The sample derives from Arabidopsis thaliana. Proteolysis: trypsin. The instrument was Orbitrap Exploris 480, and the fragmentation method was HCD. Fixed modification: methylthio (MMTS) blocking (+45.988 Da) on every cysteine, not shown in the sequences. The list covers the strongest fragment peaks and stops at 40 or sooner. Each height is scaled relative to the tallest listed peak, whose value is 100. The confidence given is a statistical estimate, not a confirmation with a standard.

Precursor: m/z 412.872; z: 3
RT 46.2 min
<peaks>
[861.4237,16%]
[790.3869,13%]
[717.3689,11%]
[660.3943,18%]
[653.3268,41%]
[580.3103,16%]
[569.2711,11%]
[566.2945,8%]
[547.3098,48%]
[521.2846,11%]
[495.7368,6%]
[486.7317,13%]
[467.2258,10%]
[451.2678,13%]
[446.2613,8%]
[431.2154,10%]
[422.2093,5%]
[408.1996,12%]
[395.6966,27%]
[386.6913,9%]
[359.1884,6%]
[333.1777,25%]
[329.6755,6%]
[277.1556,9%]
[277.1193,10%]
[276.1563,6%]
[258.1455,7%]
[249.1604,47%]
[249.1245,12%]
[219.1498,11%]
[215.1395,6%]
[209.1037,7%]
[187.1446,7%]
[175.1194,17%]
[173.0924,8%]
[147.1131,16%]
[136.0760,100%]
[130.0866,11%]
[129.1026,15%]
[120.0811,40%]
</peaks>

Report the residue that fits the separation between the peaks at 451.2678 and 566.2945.
Observed 115.0267, residue mass 115.0269, matched to aspartate (D).

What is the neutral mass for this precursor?
It comes to 1235.594 Da, via (m/z − 1.00728) × 3.

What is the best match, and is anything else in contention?
VFEAHSDYIR
How sure: 0.99
Also possible: none

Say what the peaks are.
imm. F 120.0811, imm. Y 136.0760, y1+ 175.1194, AH internal 209.1037, a2+ 219.1498, FE-CO internal 249.1245, YI-CO internal 249.1604, FE internal 277.1193, YI internal 277.1556, y6-H2O++ 386.6913, y6++ 395.6966, y7-H2O++ 422.2093, y7++ 431.2154, y3+ 451.2678, y8-H2O++ 486.7317, y8++ 495.7368, y4+ 566.2945, y9++ 569.2711, y5+ 653.3268, y6+ 790.3869, y7+ 861.4237

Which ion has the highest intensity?
What appears at m/z 136.0760 is imm. Y, namely the immonium ion of tyrosine.